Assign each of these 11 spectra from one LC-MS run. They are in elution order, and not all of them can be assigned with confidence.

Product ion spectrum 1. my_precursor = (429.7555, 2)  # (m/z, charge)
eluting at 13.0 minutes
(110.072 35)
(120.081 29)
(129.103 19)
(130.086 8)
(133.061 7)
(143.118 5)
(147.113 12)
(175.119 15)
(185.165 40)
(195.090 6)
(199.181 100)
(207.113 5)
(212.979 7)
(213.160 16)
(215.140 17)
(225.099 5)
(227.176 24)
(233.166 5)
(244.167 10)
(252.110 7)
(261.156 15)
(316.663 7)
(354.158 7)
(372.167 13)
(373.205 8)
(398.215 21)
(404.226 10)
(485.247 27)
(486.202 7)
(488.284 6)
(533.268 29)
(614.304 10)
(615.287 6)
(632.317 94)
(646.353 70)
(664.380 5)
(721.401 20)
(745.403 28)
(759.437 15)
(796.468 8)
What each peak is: 175.119 y1; 404.226 y3; 533.268 y4; 646.353 y5; 759.437 y6; 213.160 b2; 185.165 a2
Candidates:
1) VLIEQTR	high
Source protein: Laminin subunit alpha-3 (lama3, A0A8M9Q7C5); Organism: Danio rerio

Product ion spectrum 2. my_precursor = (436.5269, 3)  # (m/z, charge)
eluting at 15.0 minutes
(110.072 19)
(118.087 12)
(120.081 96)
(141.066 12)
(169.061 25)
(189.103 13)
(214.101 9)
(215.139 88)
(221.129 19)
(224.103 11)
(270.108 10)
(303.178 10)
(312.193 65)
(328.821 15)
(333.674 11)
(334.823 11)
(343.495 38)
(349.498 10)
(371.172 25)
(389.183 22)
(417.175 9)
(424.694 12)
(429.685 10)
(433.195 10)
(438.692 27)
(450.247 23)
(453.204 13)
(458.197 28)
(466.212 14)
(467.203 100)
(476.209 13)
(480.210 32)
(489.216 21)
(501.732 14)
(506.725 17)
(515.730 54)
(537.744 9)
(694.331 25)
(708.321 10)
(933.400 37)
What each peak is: -
Candidates: none found

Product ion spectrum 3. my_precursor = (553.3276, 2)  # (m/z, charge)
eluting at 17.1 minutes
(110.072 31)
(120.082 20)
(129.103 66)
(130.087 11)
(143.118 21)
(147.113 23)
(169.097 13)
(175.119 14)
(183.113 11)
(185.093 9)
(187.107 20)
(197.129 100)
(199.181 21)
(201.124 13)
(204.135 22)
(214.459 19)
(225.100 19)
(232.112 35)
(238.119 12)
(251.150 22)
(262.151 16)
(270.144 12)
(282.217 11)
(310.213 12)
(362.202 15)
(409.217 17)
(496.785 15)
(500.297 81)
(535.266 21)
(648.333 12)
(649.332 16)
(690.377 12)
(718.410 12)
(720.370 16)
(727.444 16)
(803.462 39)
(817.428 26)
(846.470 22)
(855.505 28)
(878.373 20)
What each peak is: 175.119 y1; 727.444 y6; 855.505 y7; 496.785 y8++; 251.150 b2; 110.072 imm. H
Candidates:
1) LHQTQLLPR	moderate

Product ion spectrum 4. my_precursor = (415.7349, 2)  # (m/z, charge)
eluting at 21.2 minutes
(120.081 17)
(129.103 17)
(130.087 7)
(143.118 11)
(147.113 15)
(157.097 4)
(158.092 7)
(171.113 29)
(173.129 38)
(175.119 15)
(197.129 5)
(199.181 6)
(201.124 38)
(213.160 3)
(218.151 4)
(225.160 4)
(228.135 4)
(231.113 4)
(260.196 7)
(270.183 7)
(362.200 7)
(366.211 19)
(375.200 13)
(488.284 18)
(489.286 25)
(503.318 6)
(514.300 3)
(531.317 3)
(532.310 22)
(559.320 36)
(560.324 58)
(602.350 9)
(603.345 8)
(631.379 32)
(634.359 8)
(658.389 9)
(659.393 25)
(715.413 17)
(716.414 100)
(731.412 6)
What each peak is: -
Candidates: none found

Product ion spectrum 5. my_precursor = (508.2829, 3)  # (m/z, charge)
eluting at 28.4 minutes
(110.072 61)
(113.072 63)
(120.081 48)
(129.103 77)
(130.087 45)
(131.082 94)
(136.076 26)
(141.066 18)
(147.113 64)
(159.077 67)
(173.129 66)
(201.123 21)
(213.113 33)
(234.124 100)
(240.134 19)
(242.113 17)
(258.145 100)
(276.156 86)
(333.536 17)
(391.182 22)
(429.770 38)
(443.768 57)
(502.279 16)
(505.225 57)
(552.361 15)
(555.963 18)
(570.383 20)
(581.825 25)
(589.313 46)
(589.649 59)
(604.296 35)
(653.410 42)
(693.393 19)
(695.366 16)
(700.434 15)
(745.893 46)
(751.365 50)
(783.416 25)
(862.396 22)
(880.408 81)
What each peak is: -
Candidates: unassigned

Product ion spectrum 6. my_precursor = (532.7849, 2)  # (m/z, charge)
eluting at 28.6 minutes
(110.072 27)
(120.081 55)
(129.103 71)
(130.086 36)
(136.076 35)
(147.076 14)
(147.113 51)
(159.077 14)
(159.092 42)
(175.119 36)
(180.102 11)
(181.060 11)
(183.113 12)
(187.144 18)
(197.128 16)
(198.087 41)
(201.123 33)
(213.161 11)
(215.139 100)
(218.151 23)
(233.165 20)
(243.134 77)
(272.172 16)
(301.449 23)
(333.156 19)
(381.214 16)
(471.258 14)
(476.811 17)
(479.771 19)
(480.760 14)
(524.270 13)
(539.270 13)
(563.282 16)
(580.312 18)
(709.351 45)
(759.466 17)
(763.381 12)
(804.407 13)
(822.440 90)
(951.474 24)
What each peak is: 147.113 y1; 218.151 y2; 381.214 y3; 580.312 y5; 709.351 y6; 822.440 y7; 951.474 y8; 243.134 b2; 129.103 y1-H2O; 130.086 y1-NH3; 201.123 y2-NH3; 563.282 y5-NH3; 215.139 a2; 524.270 precursor-NH3++; 136.076 imm. Y
Candidates:
1) LEIEQAYAK	very high
Source protein: Formin-binding protein 1-like (fnbp1l, A0A0R4IAX0); Organism: Danio rerio

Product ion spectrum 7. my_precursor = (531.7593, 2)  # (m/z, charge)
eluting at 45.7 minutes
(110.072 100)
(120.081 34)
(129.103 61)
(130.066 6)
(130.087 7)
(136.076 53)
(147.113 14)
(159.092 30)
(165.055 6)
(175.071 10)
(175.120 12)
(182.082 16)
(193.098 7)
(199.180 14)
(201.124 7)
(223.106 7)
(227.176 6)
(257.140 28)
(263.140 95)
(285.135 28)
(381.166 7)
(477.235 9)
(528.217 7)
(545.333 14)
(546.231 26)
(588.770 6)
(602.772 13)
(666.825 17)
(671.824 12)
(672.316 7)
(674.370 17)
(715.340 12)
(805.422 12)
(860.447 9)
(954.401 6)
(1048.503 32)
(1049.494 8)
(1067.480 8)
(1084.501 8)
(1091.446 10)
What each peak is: 147.113 y1; 545.333 y5; 674.370 y6; 860.447 y7; 129.103 y1-H2O; 130.087 y1-NH3; 175.071 a2; 159.092 imm. W
Candidates:
1) DSWEGIVEK	high
Source protein: Intermembrane lipid transfer protein VPS13C isoform X1 (vps13c, A0A8M9P9K9); Organism: Danio rerio

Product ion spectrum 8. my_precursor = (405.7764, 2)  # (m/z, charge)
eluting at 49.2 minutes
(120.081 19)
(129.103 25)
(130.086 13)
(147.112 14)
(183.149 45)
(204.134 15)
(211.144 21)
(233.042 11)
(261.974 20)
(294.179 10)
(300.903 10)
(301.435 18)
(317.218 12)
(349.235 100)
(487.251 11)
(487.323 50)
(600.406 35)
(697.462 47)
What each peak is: 147.112 y1; 204.134 y2; 317.218 y3; 487.323 y5; 600.406 y6; 697.462 y7; 349.235 y7++; 211.144 b2; 129.103 y1-H2O; 130.086 y1-NH3; 183.149 a2
Candidates:
1) IPIGLLGK	high
Source protein: Cytochrome P450 7B1 (cyp7b1, A0ACD6B5U4); Organism: Danio rerio

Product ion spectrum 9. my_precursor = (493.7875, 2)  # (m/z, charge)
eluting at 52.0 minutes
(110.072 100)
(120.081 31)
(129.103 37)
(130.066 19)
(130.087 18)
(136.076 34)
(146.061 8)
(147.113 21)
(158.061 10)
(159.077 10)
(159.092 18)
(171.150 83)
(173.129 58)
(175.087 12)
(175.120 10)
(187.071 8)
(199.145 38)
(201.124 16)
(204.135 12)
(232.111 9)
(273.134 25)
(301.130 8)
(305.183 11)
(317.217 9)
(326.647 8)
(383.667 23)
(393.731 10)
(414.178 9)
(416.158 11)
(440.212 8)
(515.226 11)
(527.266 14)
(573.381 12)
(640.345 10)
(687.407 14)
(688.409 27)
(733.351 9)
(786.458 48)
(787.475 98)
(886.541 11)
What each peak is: -
Candidates: unassigned

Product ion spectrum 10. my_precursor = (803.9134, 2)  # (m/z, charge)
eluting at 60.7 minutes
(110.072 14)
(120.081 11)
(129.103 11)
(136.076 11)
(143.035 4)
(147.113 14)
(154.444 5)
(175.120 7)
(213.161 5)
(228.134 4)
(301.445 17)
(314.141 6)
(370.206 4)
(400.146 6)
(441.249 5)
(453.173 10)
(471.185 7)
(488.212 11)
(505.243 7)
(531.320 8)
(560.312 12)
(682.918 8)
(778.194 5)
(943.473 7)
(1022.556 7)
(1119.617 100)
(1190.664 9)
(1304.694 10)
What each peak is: 175.120 y1; 531.320 y5; 1022.556 y9; 1119.617 y10; 560.312 y10++; 1190.664 y11; 1304.694 y12; 488.212 b6; 400.146 b5-NH3; 471.185 b6-NH3; 136.076 imm. Y
Candidates:
1) SSGANAPSQYITAALR	high
Source protein: Ubiquitin carboxyl-terminal hydrolase (usp14, Q803B3); Organism: Danio rerio

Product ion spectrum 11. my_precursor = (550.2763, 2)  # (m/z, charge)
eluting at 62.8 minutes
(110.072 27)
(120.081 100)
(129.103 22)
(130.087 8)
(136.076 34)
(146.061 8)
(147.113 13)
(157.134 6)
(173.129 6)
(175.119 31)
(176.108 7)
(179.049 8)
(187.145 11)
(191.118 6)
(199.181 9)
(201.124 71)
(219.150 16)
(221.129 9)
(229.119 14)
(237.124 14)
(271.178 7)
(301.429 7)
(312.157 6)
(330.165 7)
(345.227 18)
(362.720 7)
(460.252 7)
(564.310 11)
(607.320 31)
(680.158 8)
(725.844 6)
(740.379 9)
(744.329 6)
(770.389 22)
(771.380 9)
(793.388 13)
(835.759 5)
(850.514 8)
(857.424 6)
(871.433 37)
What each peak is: 175.119 y1; 345.227 y3; 460.252 y4; 607.320 y5; 770.389 y6; 871.433 y7; 229.119 b2; 330.165 b3; 271.178 y2-NH3; 312.157 b3-H2O; 201.124 a2; 120.081 imm. F; 136.076 imm. Y
Candidates:
1) DITYFDGLR	high
Source protein: Plakophilin-3a isoform X1 (pkp3a, A0AC58IUL9); Organism: Danio rerio

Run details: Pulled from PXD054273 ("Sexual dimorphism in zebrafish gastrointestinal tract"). In terms of species, the sample is from Danio rerio. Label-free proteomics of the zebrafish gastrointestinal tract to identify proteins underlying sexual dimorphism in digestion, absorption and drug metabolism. GI tract homogenized in 1% SDS with sonication; proteins run ~2 cm into 12% SDS-PAGE, in-gel reduction, alkylation and trypsin digestion; peptides extracted with formic acid/acetonitrile; label-free LC-MS/MS on Q Exactive HF. The sample: material: gastrointestinal tract. The digest was prepared with trypsin. The mass spectrometer used was Q Exactive HF, with HCD as the fragmentation method.